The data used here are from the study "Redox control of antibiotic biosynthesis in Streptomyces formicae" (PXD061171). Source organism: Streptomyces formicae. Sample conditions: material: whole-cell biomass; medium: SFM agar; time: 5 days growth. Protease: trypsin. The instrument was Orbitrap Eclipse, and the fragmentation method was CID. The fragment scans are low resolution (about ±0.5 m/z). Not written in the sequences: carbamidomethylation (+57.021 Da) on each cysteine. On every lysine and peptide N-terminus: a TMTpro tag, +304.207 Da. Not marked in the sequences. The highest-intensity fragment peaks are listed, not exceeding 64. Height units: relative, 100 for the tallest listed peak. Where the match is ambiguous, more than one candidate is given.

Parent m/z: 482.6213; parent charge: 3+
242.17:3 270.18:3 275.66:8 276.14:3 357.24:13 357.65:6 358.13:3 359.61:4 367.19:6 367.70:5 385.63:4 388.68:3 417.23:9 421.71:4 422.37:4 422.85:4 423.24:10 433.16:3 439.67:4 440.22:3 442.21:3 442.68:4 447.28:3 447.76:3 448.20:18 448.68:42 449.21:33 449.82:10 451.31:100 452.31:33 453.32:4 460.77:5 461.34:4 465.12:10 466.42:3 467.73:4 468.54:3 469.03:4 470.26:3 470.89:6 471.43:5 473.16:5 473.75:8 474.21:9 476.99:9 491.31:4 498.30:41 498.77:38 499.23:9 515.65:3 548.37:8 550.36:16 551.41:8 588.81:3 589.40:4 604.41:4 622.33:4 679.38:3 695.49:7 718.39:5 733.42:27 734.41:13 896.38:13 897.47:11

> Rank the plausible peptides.
DAIEYVK
Assignment confidence: 98%
Not ruled out: none

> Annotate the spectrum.
  275.66 y2++
  357.24 y3++
  421.71 y4++
  448.68 b5++
  451.31 y1+
  452.31 y1+ isotope
  476.99 parent-H2O+++
  491.31 b2+
  498.30 b6++
  550.36 y2+
  551.41 y2+ isotope
  604.41 b3+
  733.42 b4+
  734.41 b4+ isotope
  896.38 b5+

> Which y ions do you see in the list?
y1, y2, y3 and y4.